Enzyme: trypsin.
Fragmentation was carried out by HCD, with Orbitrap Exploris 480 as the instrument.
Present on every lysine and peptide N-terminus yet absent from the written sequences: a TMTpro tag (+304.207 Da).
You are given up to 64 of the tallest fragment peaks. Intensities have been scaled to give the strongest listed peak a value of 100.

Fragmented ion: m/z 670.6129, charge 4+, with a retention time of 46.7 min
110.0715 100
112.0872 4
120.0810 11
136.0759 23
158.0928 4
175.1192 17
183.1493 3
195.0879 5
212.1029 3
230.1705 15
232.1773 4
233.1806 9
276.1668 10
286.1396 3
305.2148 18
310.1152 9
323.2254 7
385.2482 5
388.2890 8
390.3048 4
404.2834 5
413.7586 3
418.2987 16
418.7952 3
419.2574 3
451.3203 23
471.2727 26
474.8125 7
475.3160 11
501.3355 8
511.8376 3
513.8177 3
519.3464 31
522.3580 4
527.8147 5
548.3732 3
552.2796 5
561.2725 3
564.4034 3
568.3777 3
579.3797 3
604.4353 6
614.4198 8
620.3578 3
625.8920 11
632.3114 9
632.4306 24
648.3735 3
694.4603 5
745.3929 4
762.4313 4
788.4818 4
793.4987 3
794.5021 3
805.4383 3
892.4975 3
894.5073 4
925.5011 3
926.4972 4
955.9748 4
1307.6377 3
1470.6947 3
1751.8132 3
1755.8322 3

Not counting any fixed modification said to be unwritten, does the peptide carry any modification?
Nope.

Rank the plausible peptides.
LTIHGDLYYEGKEFETR [99%]

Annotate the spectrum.
mz,ion
110.0715,H immonium
112.0872,R-NH3 immonium
120.0810,F immonium
136.0759,Y immonium
158.0928,y1-NH3
175.1192,y1
195.0879,int HG
276.1668,y2
286.1396,int GDL
305.2148,whole tag
310.1152,int HGD
385.2482,b4²⁺
390.3048,a1
413.7586,b5²⁺
418.2987,b1
471.2727,b6²⁺
501.3355,b2-H2O
519.3464,b2
527.8147,b7²⁺
552.2796,y4
604.4353,a3
614.4198,b3-H2O
632.4306,b3
955.9748,y13²⁺

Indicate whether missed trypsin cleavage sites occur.
n = 1; after K12.

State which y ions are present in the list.
y1, y2, y4 and y13.

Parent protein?
Splicing factor 3B subunit 2 (SF3B2, Q13435), residues 584 to 600.